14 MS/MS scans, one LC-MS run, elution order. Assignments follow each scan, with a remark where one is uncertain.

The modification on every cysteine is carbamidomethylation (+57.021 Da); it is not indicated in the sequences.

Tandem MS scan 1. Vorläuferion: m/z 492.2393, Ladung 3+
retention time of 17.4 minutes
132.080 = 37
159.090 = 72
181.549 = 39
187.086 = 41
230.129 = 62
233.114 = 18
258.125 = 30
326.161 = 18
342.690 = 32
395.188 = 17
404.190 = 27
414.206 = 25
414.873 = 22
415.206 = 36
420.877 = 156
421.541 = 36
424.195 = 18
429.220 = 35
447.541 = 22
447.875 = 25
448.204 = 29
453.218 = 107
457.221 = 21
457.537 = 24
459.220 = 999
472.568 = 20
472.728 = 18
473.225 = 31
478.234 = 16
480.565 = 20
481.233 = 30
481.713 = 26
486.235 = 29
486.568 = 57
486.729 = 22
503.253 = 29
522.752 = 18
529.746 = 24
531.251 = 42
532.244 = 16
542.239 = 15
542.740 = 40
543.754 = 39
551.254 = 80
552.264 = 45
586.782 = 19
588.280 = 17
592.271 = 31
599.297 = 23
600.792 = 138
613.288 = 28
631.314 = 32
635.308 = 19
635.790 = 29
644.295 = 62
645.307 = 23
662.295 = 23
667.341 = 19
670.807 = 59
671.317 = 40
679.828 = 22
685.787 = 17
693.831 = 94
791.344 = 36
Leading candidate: unidentified

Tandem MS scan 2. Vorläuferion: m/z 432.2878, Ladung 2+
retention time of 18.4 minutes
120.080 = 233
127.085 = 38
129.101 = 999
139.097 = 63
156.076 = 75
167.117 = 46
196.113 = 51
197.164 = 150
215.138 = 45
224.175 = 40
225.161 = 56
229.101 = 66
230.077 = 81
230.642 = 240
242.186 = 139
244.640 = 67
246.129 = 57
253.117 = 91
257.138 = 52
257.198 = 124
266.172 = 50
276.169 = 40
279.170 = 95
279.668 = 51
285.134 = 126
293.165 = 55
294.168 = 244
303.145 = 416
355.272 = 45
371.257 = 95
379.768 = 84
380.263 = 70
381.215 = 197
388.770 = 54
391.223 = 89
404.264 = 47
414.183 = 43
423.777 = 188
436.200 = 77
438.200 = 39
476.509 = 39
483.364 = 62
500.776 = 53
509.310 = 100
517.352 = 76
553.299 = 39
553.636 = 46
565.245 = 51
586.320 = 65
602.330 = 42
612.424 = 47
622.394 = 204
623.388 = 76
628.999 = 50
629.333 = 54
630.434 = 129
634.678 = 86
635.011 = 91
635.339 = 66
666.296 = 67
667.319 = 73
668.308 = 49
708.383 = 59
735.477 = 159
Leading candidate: KLLKKFS
Reliability: probable
Monoisotopic mass: 862.5640 Da
Fragment assignments: 120.080 (Imm-F), 224.175 (b2-18), 225.161 (b2-17), 242.186 (b2), 253.117 (y2), 355.272 (b3), 371.257 (b6-17(2+)), 379.768 (b6(2+)), 381.215 (y3), 404.264 (int KKF), 423.777 (p-17(2+)), 483.364 (b4), 509.310 (y4), 517.352 (int LKKF), 622.394 (y5), 735.477 (y6)

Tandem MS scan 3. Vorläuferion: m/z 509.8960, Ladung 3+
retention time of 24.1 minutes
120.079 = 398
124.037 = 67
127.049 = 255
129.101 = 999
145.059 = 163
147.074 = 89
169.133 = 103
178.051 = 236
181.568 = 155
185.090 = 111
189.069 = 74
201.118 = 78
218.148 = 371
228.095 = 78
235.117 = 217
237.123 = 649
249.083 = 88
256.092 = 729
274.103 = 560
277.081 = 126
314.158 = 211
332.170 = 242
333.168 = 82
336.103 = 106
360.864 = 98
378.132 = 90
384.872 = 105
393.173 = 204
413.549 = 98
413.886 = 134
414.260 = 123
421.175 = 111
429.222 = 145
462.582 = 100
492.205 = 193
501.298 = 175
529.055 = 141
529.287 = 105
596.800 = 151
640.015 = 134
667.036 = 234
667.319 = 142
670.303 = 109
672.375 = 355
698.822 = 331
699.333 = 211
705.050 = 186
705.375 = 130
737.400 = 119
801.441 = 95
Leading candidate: MGM(ox)CGKSCVSPVKA
Reliability: probable
Monoisotopic mass: 1526.6714 Da; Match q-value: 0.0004; Taxon: Homo sapiens
Fragment assignments: 189.069 (b2), 218.148 (y2), 336.103 (b3), 501.298 (y5), 596.800 (y11(2+)), 670.303 (y12(2+)), 698.822 (y13(2+))

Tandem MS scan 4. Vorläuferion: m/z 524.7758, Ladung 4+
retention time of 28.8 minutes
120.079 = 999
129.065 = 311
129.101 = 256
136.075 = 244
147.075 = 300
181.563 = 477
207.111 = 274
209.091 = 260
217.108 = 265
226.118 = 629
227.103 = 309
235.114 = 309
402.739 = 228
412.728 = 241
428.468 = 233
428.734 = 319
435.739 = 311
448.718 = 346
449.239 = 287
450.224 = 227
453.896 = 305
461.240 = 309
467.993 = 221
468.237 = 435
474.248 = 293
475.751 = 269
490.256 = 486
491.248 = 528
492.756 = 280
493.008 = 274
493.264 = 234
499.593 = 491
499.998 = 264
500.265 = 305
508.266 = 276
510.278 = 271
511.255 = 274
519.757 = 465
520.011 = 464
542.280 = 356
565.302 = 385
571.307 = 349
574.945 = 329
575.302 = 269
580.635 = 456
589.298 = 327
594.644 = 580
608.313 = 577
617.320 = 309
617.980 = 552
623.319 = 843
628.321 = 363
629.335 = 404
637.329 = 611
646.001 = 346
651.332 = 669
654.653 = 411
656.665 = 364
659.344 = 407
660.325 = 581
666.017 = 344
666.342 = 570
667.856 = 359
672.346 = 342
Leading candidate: unknown

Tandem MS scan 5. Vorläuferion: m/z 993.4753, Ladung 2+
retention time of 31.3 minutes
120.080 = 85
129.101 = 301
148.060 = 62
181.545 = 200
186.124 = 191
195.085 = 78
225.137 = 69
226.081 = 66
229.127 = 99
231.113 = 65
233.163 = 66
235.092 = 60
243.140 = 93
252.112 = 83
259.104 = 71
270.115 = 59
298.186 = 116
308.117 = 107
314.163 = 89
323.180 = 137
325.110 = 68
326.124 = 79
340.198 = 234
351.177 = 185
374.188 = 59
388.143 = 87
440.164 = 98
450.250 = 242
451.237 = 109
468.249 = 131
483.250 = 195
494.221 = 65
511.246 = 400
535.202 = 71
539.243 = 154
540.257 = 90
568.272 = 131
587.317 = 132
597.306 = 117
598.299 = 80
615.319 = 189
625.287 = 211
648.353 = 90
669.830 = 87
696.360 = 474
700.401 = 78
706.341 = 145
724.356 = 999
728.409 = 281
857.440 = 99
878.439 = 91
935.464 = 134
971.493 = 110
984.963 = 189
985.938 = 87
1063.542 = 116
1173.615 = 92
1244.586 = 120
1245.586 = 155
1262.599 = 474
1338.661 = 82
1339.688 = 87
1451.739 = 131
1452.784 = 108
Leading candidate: GKGMHGGVPGGKQFIENGSE
Reliability: confident
Monoisotopic mass: 1984.9425 Da; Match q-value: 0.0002; Taxon: Homo sapiens
Fragment assignments: 120.080 (Imm-F), 148.060 (y1), 186.124 (b2), 225.137 (b3-18), 235.092 (y2), 243.140 (b3), 259.104 (int NGS), 340.198 (int PGGK), 351.177 (int HGGV), 374.188 (b4), 388.143 (y4-18), 483.250 (a5), 494.221 (b5-17), 511.246 (b5), 535.202 (y5), 568.272 (b6), 625.287 (b7), 669.830 (b14(2+)), 696.360 (a8), 706.341 (b8-18), 724.356 (b8), 878.439 (b10), 935.464 (b11), 984.963 (p-17(2+)), 1063.542 (b12), 1173.615 (b13-18), 1244.586 (y12-18), 1245.586 (y12-17), 1262.599 (y12), 1338.661 (b14), 1451.739 (b15)

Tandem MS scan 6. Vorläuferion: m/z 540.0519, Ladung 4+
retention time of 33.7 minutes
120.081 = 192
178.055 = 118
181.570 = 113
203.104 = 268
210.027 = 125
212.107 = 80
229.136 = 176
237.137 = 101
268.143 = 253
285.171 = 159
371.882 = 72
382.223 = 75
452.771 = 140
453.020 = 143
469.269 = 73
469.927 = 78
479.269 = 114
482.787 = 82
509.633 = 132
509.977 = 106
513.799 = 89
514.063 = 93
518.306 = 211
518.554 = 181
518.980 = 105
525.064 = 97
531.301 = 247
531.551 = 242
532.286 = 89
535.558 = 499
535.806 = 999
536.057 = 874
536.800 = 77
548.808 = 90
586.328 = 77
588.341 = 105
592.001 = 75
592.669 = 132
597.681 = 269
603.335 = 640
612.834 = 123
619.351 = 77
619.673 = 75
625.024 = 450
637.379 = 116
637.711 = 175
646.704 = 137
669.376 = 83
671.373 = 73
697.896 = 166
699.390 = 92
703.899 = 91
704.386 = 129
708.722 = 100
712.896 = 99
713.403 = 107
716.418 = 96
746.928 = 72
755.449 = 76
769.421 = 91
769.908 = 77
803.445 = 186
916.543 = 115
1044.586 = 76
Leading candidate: no confident match

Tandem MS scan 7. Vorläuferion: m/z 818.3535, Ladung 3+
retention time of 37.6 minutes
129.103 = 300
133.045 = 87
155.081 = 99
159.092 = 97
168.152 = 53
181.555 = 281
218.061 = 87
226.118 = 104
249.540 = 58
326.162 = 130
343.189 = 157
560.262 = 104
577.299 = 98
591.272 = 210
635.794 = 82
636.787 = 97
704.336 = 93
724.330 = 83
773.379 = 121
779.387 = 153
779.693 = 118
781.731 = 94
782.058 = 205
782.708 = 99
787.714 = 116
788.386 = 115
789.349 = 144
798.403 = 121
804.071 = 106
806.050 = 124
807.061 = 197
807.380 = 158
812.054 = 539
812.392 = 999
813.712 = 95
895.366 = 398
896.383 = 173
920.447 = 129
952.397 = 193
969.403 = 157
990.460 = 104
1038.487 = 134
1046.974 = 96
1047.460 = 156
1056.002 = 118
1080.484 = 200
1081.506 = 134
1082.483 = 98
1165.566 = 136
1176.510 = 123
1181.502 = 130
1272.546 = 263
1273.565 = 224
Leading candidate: not identified

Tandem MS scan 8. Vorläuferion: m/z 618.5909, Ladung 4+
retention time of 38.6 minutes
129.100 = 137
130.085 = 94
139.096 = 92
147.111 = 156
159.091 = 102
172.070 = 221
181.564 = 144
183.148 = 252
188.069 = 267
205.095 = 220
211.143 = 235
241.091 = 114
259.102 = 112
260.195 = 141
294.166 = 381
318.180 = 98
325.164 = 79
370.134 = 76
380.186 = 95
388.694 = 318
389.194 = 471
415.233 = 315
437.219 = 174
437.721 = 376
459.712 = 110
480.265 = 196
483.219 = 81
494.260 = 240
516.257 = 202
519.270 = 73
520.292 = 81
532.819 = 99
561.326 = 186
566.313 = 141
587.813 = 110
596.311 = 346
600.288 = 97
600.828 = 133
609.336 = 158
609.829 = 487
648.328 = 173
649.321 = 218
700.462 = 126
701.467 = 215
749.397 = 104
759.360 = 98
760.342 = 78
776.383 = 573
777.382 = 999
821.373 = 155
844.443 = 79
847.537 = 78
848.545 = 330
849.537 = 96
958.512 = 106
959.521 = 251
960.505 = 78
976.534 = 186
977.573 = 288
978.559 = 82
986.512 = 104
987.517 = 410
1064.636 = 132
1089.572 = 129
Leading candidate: no reliable match

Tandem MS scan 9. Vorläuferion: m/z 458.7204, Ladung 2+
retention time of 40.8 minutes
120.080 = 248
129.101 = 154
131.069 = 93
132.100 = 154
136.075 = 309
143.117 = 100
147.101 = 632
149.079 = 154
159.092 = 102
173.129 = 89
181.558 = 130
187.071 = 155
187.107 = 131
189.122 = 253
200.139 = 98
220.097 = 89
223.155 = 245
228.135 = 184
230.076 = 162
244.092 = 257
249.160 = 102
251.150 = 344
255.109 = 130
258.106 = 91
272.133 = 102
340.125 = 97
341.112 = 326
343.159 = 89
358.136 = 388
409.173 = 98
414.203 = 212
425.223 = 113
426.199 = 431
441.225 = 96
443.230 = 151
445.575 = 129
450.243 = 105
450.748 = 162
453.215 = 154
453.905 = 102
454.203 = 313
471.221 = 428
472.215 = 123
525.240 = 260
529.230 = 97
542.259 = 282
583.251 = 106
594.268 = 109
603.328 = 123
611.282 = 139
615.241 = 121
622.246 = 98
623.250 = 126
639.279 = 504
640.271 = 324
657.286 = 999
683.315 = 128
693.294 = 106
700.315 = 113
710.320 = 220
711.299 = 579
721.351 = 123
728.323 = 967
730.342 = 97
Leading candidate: QDNIADAVA
Reliability: confident
Monoisotopic mass: 915.4298 Da; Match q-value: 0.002; Taxon: Homo sapiens
Fragment assignments: 187.071 (int AD), 189.122 (y2), 200.139 (int NI-28), 228.135 (int NI), 230.076 (int DN), 244.092 (b2), 340.125 (b3-18), 341.112 (b3-17), 358.136 (b3), 414.203 (int DNIA), 443.230 (a4), 453.215 (b4-18), 471.221 (b4), 542.259 (b5), 639.279 (b6-18), 657.286 (b6), 711.299 (b7-17), 728.323 (b7)

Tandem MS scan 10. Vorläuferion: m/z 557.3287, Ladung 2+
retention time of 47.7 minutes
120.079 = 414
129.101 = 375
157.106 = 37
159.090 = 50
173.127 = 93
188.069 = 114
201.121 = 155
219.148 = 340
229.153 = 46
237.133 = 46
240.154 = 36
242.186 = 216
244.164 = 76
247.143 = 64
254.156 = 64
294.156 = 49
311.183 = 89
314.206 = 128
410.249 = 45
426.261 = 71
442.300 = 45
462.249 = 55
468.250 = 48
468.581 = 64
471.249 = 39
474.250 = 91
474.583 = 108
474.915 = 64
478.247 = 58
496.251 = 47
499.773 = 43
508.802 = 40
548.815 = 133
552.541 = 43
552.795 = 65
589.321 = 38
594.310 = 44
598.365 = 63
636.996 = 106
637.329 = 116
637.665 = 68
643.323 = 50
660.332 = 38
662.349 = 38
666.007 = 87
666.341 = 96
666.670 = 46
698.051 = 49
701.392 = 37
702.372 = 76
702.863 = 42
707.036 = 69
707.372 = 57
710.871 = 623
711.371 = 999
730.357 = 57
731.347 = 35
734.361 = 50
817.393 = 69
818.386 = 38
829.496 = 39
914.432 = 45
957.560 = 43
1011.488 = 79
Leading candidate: RQLSLPRFP
Reliability: possible
Fragment assignments: 120.079 (Imm-F), 426.261 (b7(2+)), 468.250 (b4-17), 548.815 (p-17(2+)), 598.365 (b5), 829.496 (y7), 957.560 (y8)

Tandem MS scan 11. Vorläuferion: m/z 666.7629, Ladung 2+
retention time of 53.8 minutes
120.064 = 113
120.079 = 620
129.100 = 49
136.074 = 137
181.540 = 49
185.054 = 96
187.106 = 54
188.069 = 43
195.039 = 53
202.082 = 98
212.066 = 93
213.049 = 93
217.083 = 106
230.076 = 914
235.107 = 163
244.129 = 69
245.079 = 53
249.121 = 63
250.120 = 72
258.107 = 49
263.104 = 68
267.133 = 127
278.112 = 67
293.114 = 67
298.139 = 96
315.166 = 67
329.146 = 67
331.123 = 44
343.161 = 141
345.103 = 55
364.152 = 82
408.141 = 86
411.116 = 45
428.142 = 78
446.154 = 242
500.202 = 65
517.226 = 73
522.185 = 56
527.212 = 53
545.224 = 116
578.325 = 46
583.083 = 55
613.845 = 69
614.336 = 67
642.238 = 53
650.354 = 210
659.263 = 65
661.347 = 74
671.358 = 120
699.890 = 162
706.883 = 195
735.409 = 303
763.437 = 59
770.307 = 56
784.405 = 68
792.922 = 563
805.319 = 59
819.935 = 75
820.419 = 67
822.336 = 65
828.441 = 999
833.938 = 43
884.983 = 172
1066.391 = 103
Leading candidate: TDNDVNYEDFT
Reliability: confident
Monoisotopic mass: 1331.5154 Da; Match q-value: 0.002; Taxon: Homo sapiens
Fragment assignments: 120.064 (y1), 120.079 (Imm-F), 136.074 (Imm-Y), 217.083 (b2), 249.121 (y2-18), 267.133 (y2), 329.146 (int NDV), 331.123 (b3), 345.103 (int DND), 364.152 (y3-18), 408.141 (int YED), 428.142 (b4-18), 446.154 (b4), 517.226 (a5), 522.185 (int NYED), 527.212 (b5-18), 545.224 (b5), 642.238 (b6-17), 659.263 (b6), 770.307 (y6-18), 822.336 (b7), 1066.391 (b9)

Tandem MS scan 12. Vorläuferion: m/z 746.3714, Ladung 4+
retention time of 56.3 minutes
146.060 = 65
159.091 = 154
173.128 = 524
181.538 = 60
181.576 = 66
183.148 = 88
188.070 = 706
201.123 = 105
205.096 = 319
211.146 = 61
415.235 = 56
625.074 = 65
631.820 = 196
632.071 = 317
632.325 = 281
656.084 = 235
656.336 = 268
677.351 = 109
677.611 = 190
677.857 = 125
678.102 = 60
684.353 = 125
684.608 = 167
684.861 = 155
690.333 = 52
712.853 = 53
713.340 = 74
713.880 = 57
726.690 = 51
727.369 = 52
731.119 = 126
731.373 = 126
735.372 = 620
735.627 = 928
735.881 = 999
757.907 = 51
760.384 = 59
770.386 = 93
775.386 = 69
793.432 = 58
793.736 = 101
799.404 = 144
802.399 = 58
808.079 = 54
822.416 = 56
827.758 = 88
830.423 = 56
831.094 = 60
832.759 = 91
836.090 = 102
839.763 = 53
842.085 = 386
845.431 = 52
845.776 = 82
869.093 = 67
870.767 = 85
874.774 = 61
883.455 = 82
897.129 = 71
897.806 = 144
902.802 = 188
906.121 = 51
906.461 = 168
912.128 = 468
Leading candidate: no peptide assigned

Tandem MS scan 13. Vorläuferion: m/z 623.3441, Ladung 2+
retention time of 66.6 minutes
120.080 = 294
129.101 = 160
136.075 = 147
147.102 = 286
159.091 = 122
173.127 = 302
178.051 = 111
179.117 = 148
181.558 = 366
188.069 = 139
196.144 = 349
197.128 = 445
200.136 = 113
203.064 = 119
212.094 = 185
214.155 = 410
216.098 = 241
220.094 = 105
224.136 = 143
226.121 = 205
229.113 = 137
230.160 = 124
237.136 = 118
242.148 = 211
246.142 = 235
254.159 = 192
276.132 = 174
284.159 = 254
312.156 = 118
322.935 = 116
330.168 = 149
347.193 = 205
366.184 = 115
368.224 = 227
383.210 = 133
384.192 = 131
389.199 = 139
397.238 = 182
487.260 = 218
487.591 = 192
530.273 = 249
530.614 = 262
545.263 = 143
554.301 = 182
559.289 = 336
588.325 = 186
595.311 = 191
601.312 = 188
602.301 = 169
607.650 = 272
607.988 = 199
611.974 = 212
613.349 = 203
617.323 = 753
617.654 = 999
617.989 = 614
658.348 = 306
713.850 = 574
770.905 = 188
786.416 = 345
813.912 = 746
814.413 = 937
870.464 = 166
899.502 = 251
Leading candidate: LGPQYVAGITNL
Reliability: likely
Fragment assignments: 136.075 (Imm-Y), 246.142 (y2), 330.168 (y3-17), 347.193 (y3), 559.289 (b5), 588.325 (y6), 658.348 (b6), 786.416 (b8), 899.502 (b9)

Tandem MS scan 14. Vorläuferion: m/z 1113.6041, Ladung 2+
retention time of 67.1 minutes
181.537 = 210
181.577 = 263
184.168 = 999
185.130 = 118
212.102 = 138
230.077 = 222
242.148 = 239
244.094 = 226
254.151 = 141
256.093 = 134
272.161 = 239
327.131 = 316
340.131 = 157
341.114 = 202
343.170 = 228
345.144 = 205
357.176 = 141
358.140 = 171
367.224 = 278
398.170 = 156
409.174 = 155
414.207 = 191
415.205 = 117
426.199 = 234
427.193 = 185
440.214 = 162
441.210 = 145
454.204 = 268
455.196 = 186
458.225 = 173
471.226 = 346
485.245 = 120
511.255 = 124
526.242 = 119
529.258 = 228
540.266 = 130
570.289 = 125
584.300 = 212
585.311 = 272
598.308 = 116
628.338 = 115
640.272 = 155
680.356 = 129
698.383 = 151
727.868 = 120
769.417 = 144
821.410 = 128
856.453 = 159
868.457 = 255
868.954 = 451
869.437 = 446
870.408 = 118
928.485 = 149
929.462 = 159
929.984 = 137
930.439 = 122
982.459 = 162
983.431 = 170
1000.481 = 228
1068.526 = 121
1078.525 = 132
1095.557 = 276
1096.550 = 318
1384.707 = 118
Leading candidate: not identified

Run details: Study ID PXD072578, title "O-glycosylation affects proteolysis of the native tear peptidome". organism=Homo sapiens. Sample conditions: material: tear fluid; extract: endogenous peptides (10 kDa filtrate). A protease was not used on the sample before the peptides were measured. Spectra were acquired by HCD fragmentation; the instrument was Orbitrap Eclipse.